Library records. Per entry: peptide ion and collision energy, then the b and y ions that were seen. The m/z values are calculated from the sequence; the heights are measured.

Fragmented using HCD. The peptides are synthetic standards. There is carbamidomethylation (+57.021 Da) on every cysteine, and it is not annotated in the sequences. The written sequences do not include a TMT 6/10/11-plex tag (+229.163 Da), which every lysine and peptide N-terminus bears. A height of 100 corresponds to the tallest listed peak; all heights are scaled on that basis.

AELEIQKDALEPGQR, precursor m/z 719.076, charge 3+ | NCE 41
ion at 175.119, 31 "y1"
ion at 301.207, 18 "b1"
ion at 303.178, 1 "y2"
ion at 430.250, 34 "b2"
ion at 457.252, 100 "y4"
ion at 543.334, 19 "b3"
ion at 586.294, 6 "y5"
ion at 635.892, 7 "b7++"
ion at 672.377, 49 "b4"
ion at 685.883, 2 "y10++"
ion at 693.406, 53 "b8++"
ion at 699.378, 5 "y6"
ion at 728.924, 32 "b9++"
ion at 742.425, 3 "y11++"
ion at 770.416, 44 "y7"
ion at 785.461, 36 "b5"
ion at 806.946, 1 "y12++"
ion at 849.988, 29 "b11++"
ion at 863.488, 6 "y13++"
ion at 885.442, 8 "y8"
ion at 913.519, 12 "b6"
ion at 928.010, 2 "y14++"

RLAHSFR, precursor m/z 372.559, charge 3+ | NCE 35
ion at 175.119, 100 "y1"
ion at 193.639, 28 "b1++"
ion at 273.643, 27 "y4++"
ion at 285.700, 2 "b3++"
ion at 309.161, 5 "y5++"
ion at 322.187, 19 "y2"
ion at 354.229, 28 "b4++"
ion at 365.703, 3 "y6++"
ion at 386.271, 9 "b1"
ion at 397.745, 17 "b5++"
ion at 409.219, 91 "y3"
ion at 546.278, 39 "y4"
ion at 570.393, 7 "b3"
ion at 617.315, 16 "y5"
ion at 730.399, 14 "y6"

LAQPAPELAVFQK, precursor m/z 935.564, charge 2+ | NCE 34
ion at 343.254, 46 "b1"
ion at 376.276, 37 "y1"
ion at 414.291, 49 "b2"
ion at 504.334, 19 "y2"
ion at 542.350, 100 "b3"
ion at 580.847, 4 "y8++"
ion at 639.403, 4 "b4"
ion at 651.403, 34 "y3"
ion at 710.440, 31 "b5"
ion at 750.471, 13 "y4"
ion at 821.508, 13 "y5"
ion at 934.592, 9 "y6"
ion at 1049.619, 6 "b8"
ion at 1160.688, 37 "y8"
ion at 1219.725, 9 "b10"
ion at 1328.778, 67 "y10"
ion at 1456.836, 5 "y11"
ion at 1494.852, 6 "b12"
ion at 1527.873, 10 "y12"

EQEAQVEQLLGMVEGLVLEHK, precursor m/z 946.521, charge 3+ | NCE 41
ion at 257.171, 10 "y2++"
ion at 321.692, 2 "y3++"
ion at 359.213, 10 "b1"
ion at 376.276, 73 "y1"
ion at 378.234, 3 "y4++"
ion at 427.768, 3 "y5++"
ion at 487.271, 10 "b2"
ion at 513.335, 62 "y2"
ion at 616.314, 36 "b3"
ion at 642.377, 27 "y3"
ion at 687.351, 41 "b4"
ion at 755.461, 30 "y4"
ion at 815.410, 100 "b5"
ion at 854.530, 15 "y5"
ion at 914.478, 42 "b6"
ion at 967.614, 4 "y6"
ion at 1024.635, 11 "y7"
ion at 1043.521, 31 "b7"
ion at 1153.678, 8 "y8"
ion at 1171.579, 21 "b8"
ion at 1252.746, 3 "y9"
ion at 1284.663, 4 "b9"
ion at 1440.808, 3 "y11"
ion at 1454.769, 2 "b11"

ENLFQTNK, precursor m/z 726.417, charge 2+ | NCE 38
ion at 359.213, 82 "b1"
ion at 360.216, 7 "y4++"
ion at 376.276, 53 "y1"
ion at 473.256, 100 "b2"
ion at 490.319, 44 "y2"
ion at 586.340, 72 "b3"
ion at 591.366, 60 "y3"
ion at 719.425, 38 "y4"
ion at 733.408, 48 "b4"
ion at 861.467, 33 "b5"
ion at 866.493, 32 "y5"
ion at 962.514, 12 "b6"
ion at 979.577, 11 "y6"
ion at 1076.557, 10 "b7"
ion at 1093.620, 14 "y7"

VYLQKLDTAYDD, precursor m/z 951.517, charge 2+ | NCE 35
ion at 249.072, 3 "y2"
ion at 329.239, 42 "b1"
ion at 412.135, 2 "y3"
ion at 492.302, 24 "b2"
ion at 602.397, 14 "b6++"
ion at 605.386, 16 "b3"
ion at 659.910, 100 "b7++"
ion at 710.434, 31 "b8++"
ion at 733.445, 15 "b4"
ion at 745.953, 31 "b9++"
ion at 827.484, 12 "b10++"
ion at 884.998, 27 "b11++"
ion at 1090.703, 2 "b5"
ion at 1169.589, 6 "y8"
ion at 1318.813, 2 "b7"
ion at 1410.731, 2 "y10"
ion at 1573.795, 6 "y11"

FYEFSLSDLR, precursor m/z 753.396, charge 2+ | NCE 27
ion at 175.119, 8 "y1"
ion at 288.203, 100 "y2"
ion at 377.239, 8 "b1"
ion at 540.302, 4 "b2"
ion at 669.345, 7 "b3"
ion at 690.378, 1 "y6"
ion at 816.413, 5 "b4"
ion at 837.446, 5 "y7"
ion at 903.445, 4 "b5"
ion at 966.489, 2 "y8"
ion at 1016.529, 3 "b6"
ion at 1103.561, 2 "b7"
ion at 1129.552, 6 "y9"
ion at 1218.588, 59 "b8"
ion at 1331.672, 3 "b9"

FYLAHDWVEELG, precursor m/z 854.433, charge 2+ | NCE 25
ion at 189.123, 1 "y2"
ion at 447.209, 2 "y4"
ion at 488.758, 13 "b6++"
ion at 540.302, 1 "b2"
ion at 581.798, 24 "b7++"
ion at 631.332, 28 "b8++"
ion at 653.386, 2 "b3"
ion at 695.853, 35 "b9++"
ion at 724.423, 3 "b4"
ion at 760.375, 100 "b10++"
ion at 816.917, 39 "b11++"
ion at 861.482, 4 "b5"
ion at 976.509, 6 "b6"
ion at 984.442, 1 "y8"
ion at 1162.588, 2 "b7"
ion at 1261.657, 3 "b8"
ion at 1390.699, 1 "b9"

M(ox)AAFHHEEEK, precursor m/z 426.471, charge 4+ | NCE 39
ion at 357.174, 1 "b7+++"
ion at 376.276, 100 "y1"
ion at 377.206, 77 "b1"
ion at 402.207, 3 "b5++"
ion at 448.243, 70 "b2"
ion at 450.735, 35 "y5++"
ion at 470.737, 7 "b6++"
ion at 505.318, 42 "y2"
ion at 519.280, 25 "b3"
ion at 535.258, 4 "b7++"
ion at 592.799, 2 "y7++"
ion at 599.779, 1 "b8++"
ion at 634.361, 21 "y3"
ion at 666.348, 10 "b4"
ion at 763.404, 23 "y4"
ion at 803.407, 11 "b5"
ion at 900.462, 12 "y5"